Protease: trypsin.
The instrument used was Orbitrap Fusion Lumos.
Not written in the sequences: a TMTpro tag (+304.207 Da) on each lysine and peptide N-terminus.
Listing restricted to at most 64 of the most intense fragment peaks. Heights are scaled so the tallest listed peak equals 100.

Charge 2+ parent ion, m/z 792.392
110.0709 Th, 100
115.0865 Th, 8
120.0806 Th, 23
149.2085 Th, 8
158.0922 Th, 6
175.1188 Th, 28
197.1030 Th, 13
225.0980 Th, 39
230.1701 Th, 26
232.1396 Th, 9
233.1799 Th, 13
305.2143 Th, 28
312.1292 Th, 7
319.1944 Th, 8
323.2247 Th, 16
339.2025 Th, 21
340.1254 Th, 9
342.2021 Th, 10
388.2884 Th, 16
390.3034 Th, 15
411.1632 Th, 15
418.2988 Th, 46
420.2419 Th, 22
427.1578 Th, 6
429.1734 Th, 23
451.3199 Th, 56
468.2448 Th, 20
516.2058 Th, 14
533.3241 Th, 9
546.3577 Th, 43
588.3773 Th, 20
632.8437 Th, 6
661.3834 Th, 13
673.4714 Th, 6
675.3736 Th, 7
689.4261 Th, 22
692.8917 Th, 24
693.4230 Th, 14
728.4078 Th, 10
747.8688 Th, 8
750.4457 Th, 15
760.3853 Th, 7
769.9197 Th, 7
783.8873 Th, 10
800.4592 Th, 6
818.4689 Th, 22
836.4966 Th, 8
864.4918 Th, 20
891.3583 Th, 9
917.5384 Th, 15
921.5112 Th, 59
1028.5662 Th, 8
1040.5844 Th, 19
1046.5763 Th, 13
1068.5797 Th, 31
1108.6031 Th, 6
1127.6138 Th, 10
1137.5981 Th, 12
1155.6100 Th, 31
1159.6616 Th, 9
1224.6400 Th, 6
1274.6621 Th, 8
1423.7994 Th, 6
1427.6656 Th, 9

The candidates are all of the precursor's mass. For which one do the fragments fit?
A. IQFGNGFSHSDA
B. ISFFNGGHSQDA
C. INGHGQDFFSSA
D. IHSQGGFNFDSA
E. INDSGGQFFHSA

A, i.e. IQFGNGFSHSDA. Matches among the b and y ions: 12 for A, 2 for B, 2 for C, 2 for D and 2 for E.

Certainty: 99%
Fragment assignments:
110.07 imm H
120.08 imm F
197.10 internal SH-CO
225.10 internal SH
305.21 tag ion
312.13 internal SHS
340.13 internal HSD
390.30 a1
411.16 y4-H2O
418.30 b1
427.16 internal SHSD
429.17 y4
516.21 y5
546.36 b2
693.42 b3
747.87 b11++
750.45 b4
836.50 a5
864.49 b5
891.36 y9
921.51 b6
1040.58 a7
1068.58 b7
1127.61 a8
1137.60 b8-H2O
1155.61 b8
1274.66 b9-H2O